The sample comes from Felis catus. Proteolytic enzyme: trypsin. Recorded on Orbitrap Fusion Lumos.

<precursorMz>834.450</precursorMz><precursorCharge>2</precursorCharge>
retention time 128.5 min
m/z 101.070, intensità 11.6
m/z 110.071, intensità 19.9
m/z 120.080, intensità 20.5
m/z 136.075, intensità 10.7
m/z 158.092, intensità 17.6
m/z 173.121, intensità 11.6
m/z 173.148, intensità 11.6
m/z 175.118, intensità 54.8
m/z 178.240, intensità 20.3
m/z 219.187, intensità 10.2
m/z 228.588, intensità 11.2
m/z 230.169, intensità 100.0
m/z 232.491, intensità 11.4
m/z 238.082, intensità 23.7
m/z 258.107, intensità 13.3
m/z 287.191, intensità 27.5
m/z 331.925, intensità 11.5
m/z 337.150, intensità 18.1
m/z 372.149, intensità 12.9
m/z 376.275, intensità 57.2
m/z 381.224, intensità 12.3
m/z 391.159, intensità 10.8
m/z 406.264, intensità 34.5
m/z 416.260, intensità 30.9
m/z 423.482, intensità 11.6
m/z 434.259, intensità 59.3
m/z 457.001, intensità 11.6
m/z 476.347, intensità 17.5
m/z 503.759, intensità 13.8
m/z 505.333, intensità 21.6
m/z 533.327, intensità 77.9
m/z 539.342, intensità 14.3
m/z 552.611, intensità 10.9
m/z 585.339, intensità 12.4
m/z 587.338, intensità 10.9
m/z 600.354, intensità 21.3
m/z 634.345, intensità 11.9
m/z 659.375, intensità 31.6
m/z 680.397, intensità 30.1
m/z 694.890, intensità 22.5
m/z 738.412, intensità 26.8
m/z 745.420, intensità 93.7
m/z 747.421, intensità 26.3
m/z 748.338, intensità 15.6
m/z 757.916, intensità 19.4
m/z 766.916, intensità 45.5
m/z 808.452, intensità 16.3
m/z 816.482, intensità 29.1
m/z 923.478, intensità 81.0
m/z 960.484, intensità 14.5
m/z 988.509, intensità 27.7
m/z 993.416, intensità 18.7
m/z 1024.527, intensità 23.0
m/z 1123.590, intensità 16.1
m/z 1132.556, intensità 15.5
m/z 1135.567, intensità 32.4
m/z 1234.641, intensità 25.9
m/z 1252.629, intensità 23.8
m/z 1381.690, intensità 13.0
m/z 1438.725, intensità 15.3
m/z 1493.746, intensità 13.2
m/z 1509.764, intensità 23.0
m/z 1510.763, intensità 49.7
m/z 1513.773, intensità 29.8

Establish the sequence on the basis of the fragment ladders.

Precursor m/z = 834.450, charge = 2+, neutral mass = 1666.885 Da.

The y ladder begins at 19.018 (water plus a proton) and is read from the C-terminus:
y1 175.118: +156.100 = R
y3 416.260: +241.142 = a gap (could be L/I + Q, in either order)
y 745.420: +329.160 = a stretch that the mass alone does not identify
y 988.509: +243.089 = a gap (could be D + Q, or E + N, or G + W, in either order)
y 1135.567: +147.058 = F
y 1234.641: +99.074 = V
y 1381.690: +147.049 = F
MH+ - last y ion: 286.20 = G with the terminal +229.16

For the b series, read from the N-terminus and start from a proton (1.007):
b1 287.191: +286.184 = G with the terminal +229.16
b2 434.259: +147.068 = F
b3 533.327: +99.068 = V
b4 680.397: +147.070 = F
b5 808.452: +128.055 = Q
b6 923.478: +115.026 = D
b7 1024.527: +101.049 = T
b8 1123.590: +99.063 = V
b9 1252.629: +129.039 = E
The whole peptide (MH+ - H2O) lies 397.25 above the last b ion, matching a stretch that the mass alone does not identify

Combined: [TMT6plex]-GFVFQDTVE[gap 241.142]R. These steps give only the mass of each gap.

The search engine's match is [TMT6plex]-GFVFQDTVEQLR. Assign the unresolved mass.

241.142 Da is QL, whose residues add up to 241.143.
The peptide's calculated mass is 1666.888 Da.

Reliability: 99%
Assigned peaks: [(101.070, "imm(Q)"), (120.080, "imm(F)"), (158.092, "y1-NH3"), (175.118, "y1"), (230.169, "tag ion"), (258.107, "int EQ"), (287.191, "b1"), (391.159, "int FQD"), (406.264, "a2"), (416.260, "y3"), (434.259, "b2"), (505.333, "a3"), (533.327, "b3"), (680.397, "b4"), (745.420, "y6"), (808.452, "b5"), (923.478, "b6"), (988.509, "y8"), (1024.527, "b7"), (1123.590, "b8"), (1135.567, "y9"), (1234.641, "y10"), (1252.629, "b9"), (1381.690, "y11")]